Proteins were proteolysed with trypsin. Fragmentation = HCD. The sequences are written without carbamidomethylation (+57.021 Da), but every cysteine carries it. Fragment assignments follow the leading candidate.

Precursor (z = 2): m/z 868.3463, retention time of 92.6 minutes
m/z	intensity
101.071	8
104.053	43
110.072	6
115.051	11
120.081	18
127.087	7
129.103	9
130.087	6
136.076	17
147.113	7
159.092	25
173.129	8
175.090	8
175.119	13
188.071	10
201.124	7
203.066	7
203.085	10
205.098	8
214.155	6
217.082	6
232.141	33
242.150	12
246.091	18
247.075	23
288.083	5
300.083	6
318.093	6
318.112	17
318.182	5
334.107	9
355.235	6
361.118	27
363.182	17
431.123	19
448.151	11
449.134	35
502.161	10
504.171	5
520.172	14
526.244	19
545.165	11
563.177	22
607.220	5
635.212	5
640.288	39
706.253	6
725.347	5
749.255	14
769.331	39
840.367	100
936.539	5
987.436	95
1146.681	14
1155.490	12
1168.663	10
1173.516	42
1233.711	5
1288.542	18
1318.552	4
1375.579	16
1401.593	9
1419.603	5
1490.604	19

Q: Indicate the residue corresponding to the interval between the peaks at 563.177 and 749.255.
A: Here the gap is 186.078, a match for tryptophan (W) with its residue mass of 186.079.

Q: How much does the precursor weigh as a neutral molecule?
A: That works out to 1734.678 Da: (m/z − 1.00728) × 2.

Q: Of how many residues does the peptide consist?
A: 14 amino acid residues.

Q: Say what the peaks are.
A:
  175.119 y1
  232.141 y2
  363.182 y3
  526.244 y4
  640.288 y5
  769.331 y6
  840.367 y7
  987.436 y8
  1173.516 y9
  1288.542 y10
  1375.579 y11
  1490.604 y12
  115.051 b1
  246.091 b2
  361.118 b3
  448.151 b4
  563.177 b5
  749.255 b6
  545.165 b5-18
  203.066 int. DS
  247.075 int. MD
  300.083 int. DSD-18
  318.093 int. DSD
  334.107 int. MDS
  449.134 int. MDSD
  504.171 int. DSDW
  104.053 imm M
  120.081 imm F
  136.076 imm Y
  159.092 imm W

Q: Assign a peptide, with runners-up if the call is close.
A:
1) (carb)-AMDSDWFAENYMGR (prob. 99%)